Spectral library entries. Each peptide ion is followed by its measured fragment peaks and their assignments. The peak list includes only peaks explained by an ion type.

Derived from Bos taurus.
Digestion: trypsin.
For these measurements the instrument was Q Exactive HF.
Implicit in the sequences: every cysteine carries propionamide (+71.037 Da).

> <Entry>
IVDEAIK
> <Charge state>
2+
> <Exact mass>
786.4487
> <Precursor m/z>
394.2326
MZ	Intensity	label
86.097	100	imm(L/I)
185.165	26	a2
575.303	17	y5
72.081	12	imm(V)
129.102	12	y1-18
316.114	11	internal-DEA
674.373	9	y6
147.113	8	y1
84.081	7	imm(K-17)
213.160	6	b2
260.197	4	y2
415.181	4	internal-VDEA
245.076	4	internal-DE
460.274	4	y4
130.086	3	y1-17
331.233	3	y3
102.055	2	imm(E)
429.197	2	internal-DEAI
528.272	1	b5
344.144	1	internal-VDE
P(correct): 99%

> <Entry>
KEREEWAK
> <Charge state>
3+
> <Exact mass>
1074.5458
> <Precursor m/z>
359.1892
MZ	Intensity	label
84.081	100	imm(K-17)
353.513	50	p-17(3+)
474.232	39	y7(2+)
129.102	35	y1-18
147.113	28	y1
130.086	23	y1-17
159.091	11	imm(W)
465.722	9	y7-17(2+)
465.229	7	b7(2+)
655.305	7	b5-17
421.194	6	b6-17(2+)
456.716	6	b7-17(2+)
409.710	5	y6(2+)
328.152	5	b5-17(2+)
218.149	4	y2
841.381	4	b6-17
544.237	3	internal-EREE
429.709	3	b6(2+)
84.045	3	imm(E-18)
102.055	2	imm(E)
404.231	2	y3
415.194	2	internal-ERE
101.108	2	a1
456.218	1	b7-18(2+)
201.122	1	y2-17
P(correct): 98%